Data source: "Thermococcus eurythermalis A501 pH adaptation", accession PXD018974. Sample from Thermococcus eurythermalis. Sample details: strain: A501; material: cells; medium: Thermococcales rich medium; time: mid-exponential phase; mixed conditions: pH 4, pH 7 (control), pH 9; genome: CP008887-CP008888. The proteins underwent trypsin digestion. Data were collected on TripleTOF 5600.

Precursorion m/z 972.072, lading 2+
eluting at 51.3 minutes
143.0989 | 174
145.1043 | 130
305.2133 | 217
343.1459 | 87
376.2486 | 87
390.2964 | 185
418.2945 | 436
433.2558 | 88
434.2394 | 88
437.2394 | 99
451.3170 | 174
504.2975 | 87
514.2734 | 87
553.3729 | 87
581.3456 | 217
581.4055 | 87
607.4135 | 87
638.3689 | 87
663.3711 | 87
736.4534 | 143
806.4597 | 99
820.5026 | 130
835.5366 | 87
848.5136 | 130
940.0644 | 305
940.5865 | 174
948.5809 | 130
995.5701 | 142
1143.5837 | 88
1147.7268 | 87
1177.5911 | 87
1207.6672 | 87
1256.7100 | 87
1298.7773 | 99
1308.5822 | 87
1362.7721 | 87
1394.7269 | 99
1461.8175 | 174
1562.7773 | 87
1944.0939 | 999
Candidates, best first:
1. [iTRAQ8plex]-IYGPLM[Oxidation]IVEGVK[iTRAQ8plex]: 99%
PTMs: an iTRAQ 8-plex tag on the N-terminus, oxidation on M6 and an iTRAQ 8-plex tag on K12 | Calculated mass: 1942.1423 Da | Explained intensity: 45% | Backbone bonds with an ion: 9 of 11 | Protein match: A-type ATP synthase subunit B (atpB, A0A097QSI9) | Organism: Thermococcus eurythermalis | Order not shown by the fragments: P4-L5, G10-V11
Peak annotations: 451.3170 -> y1, 607.4135 -> y3, 736.4534 -> y4, 835.5366 -> y5, 948.5809 -> y6, 1362.7721 -> y10, 418.2945 -> b1, 581.3456 -> b2, 638.3689 -> b3, 848.5136 -> b5, 995.5701 -> b6, 1207.6672 -> b8, 1298.7773 -> y10-CH4SO, 390.2964 -> a1, 553.3729 -> a2, 940.0644 -> parent-CH4SO++, 305.2133 -> intact tag